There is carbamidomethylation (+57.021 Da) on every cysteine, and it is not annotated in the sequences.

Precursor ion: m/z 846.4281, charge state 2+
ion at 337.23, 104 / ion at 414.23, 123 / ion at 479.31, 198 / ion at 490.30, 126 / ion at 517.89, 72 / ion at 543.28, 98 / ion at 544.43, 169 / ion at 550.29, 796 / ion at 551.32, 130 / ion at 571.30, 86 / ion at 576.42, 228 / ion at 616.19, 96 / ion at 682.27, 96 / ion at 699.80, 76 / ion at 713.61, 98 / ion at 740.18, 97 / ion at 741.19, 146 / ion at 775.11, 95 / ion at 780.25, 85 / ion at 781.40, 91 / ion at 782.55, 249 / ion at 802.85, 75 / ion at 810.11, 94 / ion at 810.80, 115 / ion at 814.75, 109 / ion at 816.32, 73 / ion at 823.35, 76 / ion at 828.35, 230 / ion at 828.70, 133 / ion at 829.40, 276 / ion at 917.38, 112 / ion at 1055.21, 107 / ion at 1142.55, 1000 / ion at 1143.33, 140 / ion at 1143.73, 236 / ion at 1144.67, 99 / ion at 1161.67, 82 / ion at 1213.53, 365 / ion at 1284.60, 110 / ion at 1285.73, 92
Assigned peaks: 576.42 [y6], 1142.55 [y12], 1213.53 [y13 +A], 1284.60 [y14 +A], 337.23 [b4], 550.29 [b7 +AAA], 479.31 [y5 or b6], 551.32 [b7 isotope], 1285.73 [y14 isotope]
Matches:
1. APPAAAAPEPTAAPSTSGK, good, 90%
Precursor error: -6.5 ppm
Explained intensity: 45%
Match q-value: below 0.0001

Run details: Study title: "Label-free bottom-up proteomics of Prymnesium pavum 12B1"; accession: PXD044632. The analysed material came from Prymnesium parvum. Conditions of this sample: strain: 12B1; material: lyophilized cell pellet; extract: tryptic peptides (urea/SDS lysate). Protease for the digest: trypsin. Peptides were fragmented with CID and the spectra were recorded on Orbitrap Fusion. MS2 resolution: low (0.5 m/z tolerance).